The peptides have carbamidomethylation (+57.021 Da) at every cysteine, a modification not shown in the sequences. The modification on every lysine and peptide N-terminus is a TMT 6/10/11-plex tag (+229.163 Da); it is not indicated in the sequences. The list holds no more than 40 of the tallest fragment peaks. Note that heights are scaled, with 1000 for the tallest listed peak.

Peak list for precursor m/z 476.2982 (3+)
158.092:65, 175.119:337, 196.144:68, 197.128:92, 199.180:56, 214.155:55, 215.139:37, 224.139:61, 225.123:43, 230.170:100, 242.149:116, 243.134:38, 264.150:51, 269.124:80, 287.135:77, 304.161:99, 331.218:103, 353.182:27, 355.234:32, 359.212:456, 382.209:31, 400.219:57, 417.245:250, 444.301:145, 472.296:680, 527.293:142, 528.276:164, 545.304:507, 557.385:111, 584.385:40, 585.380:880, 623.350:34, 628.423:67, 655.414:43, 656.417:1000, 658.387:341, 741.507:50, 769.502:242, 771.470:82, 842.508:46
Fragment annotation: 175.119 = y1 +R, 304.161 = y2 +E, 417.245 = y3 +L, 545.304 = y4 +Q, 658.387 = y5 +I, 771.470 = y6 +L, 842.508 = y7 +A, 359.212 = b1 +E, 472.296 = b2 +L, 585.380 = b3 +L, 656.417 = b4 +A, 769.502 = b5 +L, 158.092 = y1-17, 287.135 = y2-17, 400.219 = y3-17, 527.293 = y4-18, 528.276 = y4-17, 264.150 = y4-18^2, 331.218 = a1, 444.301 = a2, 557.385 = a3, 628.423 = a4, 741.507 = a5, 214.155 = IQ-28 internal, 215.139 = LE-28 internal, 225.123 = LE-18 internal, 242.149 = IQ internal, 243.134 = LE internal, 355.234 = LIQ internal, 230.170 = whole tag
First choice: ELLALIQLER (99%)
Modified residues: only the fixed ones | Elemental formula: C62[13C]4H116N15[15N]O18 | Calculated mass: 1425.8758 Da | Explained intensity: 92% | Backbone bonds with an ion: 9 of 9 | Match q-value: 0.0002 | Species: Homo sapiens | Precursor neutral mass: 1425.873 Da | Residues the ladder does not order: none

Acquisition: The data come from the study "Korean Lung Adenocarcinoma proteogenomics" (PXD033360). Sample from Homo sapiens. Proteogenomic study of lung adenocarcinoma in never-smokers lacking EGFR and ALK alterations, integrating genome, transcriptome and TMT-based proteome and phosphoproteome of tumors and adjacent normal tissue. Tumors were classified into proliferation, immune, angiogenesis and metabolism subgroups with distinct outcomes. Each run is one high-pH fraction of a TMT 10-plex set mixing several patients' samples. Sample details: material: lung tissue; clinical group: never-smoker lung adenocarcinoma without EGFR or ALK alteration; extract: tryptic peptides, high-pH reversed-phase fraction, global proteome; fraction: 19. Proteolytic enzyme: trypsin. Instrument: Q Exactive (fragmentation by HCD).